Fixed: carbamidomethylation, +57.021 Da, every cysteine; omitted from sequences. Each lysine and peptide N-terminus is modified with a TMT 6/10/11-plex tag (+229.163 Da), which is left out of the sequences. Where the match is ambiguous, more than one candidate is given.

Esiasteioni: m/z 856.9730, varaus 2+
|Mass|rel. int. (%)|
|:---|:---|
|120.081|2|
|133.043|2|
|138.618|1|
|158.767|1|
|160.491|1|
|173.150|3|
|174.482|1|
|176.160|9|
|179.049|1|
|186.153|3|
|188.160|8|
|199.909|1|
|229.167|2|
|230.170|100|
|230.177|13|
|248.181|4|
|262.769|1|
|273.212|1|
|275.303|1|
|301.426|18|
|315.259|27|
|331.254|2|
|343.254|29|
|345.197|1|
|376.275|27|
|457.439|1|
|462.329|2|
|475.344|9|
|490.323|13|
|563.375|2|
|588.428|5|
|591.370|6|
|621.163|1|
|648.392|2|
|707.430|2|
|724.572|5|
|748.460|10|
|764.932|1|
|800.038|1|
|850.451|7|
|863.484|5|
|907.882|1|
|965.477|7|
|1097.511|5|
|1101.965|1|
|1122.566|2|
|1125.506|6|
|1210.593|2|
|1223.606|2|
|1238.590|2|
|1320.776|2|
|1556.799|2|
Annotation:
120.081  immonium F
133.043  immonium C(cam)
230.170  whole tag
315.259  a1
343.254  b1
376.275  y1
462.329  a2
475.344  y2
490.323  b2
563.375  a3
588.428  y3
591.370  b3
648.392  b4
748.460  y4
850.451  b6
863.484  y5
965.477  b7
1097.511  a8
1122.566  y8
1125.506  b8
1210.593  a9
1223.606  y9
1238.590  b9
ID: IFTGSDDCLVK
Reliability: almost certain, 99%
PTMs: only the fixed ones
Molecular formula: C70[13C]8H127N15[15N]2O23S
Monoisotopic mass: 1711.9221 Da
Intensity explained: 75%
Bond coverage: 9 of 10
Order not fixed by the main ion series: S5-D6

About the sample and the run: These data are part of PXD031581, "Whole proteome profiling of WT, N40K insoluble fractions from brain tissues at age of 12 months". The sample material stems from Mus musculus. Sample conditions: run type: fraction series; material: hippocampus; time: 12 months of age; extract: RIPA-insoluble fraction (8 M urea, 2% SDS); tmt mix: wild type and N40K transgenic; fraction: 15. The proteins were cleaved with trypsin. Spectra were recorded on Q Exactive HF using HCD fragmentation.